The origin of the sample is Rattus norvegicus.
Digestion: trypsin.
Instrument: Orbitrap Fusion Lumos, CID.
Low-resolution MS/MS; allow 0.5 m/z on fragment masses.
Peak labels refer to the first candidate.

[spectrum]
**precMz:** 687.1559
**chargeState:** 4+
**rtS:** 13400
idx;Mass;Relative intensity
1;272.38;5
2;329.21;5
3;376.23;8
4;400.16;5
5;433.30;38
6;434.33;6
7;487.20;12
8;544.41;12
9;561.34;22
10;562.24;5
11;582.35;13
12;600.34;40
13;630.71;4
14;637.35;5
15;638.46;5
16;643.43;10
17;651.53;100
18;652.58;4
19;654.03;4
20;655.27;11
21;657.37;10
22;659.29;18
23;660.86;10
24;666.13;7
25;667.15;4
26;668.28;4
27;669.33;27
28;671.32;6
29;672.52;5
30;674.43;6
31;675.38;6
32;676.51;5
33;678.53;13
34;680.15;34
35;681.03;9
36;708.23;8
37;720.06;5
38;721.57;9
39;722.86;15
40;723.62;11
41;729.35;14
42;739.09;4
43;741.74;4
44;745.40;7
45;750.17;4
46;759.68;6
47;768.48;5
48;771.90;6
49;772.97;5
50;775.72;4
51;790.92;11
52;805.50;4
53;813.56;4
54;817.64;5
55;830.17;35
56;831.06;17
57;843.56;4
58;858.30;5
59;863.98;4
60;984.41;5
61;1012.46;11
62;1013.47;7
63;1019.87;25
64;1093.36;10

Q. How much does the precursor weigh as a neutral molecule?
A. 2744.594 Da, which is the difference m/z − 1.00728 multiplied by 4.

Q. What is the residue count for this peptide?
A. Residues: 18.

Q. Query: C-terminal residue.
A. K = lysine.

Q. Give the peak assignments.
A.
y1	376.23
y2	433.30
y2 iso1	434.33
y8++ or y3-NH3	544.41
y3	561.34
y3 iso1	562.24
b7++	651.53
y10++	674.43
y11++	722.86
b5-H2O	813.56
b10++	830.17
b14++	1019.87
b15++	1093.36

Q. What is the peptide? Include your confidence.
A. (+229.16)-FFPPILK(+229.16)PM(+15.99)LPPNAFQGK(+229.16)
Assignment confidence: 0.99